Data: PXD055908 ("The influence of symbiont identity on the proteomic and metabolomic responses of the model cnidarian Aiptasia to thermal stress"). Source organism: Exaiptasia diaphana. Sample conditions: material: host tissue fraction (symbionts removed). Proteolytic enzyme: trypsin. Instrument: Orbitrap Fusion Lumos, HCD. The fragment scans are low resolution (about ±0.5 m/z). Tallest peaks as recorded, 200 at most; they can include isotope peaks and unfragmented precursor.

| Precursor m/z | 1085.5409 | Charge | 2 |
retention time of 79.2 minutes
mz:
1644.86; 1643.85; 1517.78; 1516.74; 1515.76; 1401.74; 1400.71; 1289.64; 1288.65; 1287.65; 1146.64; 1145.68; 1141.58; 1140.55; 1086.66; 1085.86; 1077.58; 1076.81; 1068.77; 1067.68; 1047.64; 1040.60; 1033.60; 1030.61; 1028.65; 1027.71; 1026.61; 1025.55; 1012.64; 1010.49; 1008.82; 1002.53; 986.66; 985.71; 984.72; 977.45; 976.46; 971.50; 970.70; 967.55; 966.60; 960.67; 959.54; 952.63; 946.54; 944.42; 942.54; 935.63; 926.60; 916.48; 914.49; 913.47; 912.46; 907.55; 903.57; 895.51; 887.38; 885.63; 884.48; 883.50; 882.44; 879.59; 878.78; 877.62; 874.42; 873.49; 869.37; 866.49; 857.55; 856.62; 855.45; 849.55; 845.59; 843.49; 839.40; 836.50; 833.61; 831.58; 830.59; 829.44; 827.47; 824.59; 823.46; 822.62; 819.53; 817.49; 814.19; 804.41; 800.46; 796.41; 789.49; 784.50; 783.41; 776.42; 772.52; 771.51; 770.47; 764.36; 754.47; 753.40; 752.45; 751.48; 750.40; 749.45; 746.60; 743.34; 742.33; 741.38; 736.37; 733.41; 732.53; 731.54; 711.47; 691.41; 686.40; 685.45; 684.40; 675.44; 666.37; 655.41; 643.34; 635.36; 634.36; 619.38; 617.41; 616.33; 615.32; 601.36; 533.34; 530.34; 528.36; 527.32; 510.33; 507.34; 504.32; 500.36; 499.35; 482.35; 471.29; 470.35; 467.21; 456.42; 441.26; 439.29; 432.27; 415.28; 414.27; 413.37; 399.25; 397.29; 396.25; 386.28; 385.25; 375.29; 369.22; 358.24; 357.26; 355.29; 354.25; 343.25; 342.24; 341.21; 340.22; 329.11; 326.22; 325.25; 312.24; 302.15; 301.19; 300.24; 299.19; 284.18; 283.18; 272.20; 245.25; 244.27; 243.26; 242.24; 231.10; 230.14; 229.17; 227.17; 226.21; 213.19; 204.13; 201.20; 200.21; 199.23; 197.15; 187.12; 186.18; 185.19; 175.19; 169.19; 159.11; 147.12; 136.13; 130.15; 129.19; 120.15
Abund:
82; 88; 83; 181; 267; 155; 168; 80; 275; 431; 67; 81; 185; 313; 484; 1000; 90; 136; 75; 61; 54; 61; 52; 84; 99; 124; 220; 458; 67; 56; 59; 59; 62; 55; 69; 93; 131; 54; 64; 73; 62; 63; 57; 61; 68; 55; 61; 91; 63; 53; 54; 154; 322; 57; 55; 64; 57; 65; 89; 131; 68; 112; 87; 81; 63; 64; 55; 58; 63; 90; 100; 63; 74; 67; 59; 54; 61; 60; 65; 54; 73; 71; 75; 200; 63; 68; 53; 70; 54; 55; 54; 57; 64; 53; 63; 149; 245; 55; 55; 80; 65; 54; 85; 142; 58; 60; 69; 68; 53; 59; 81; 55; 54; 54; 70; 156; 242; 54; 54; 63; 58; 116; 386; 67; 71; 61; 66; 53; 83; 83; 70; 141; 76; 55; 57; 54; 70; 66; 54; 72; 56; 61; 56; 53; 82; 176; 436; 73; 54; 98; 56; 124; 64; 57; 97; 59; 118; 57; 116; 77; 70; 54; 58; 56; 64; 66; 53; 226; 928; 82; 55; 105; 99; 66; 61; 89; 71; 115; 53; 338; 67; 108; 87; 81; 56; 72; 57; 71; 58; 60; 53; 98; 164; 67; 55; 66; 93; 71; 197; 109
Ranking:
#1 DNALLKDIFDLYDTTGAER | secure, 99%
Mods: none
Bond coverage: 16 of 18
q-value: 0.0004
Protein: EF-hand domain-containing protein (A0A913XLK2)
Observed mass: 2169.067 Da
Ion assignments:
175.19	y1
375.29	y3
432.27	y4
533.34	y5
634.36	y6
749.45	y7
912.46	y8
1025.55	y9
1140.55	y10
1287.65	y11
1400.71	y12
1515.76	y13
1643.85	y14
822.62	y14^2
935.63	y16^2
230.14	b2
301.19	b3
414.27	b4
527.32	b5
655.41	b6
770.47	b7
883.50	b8
1030.61	b9
1145.68	b10
357.26	y3-18
213.19	b2-17
283.18	b3-18
284.18	b3-17
396.25	b4-18
397.29	b4-17
510.33	b5-17
752.45	b7-18
753.40	b7-17
866.49	b8-17
1012.64	b9-18
386.28	a4
499.35	a5
855.45	a8
1076.81	parent-18^2
120.15	imm(F)
136.13	imm(Y)
635.36	y6 iso1
750.40	y7 iso1
771.51	b7 iso1
884.48	b8 iso1
913.47	y8 iso1
1026.61	y9 iso1
1141.58	y10 iso1
1146.64	b10 iso1
1288.65	y11 iso1
1401.74	y12 iso1
1516.74	y13 iso1
1644.86	y14 iso1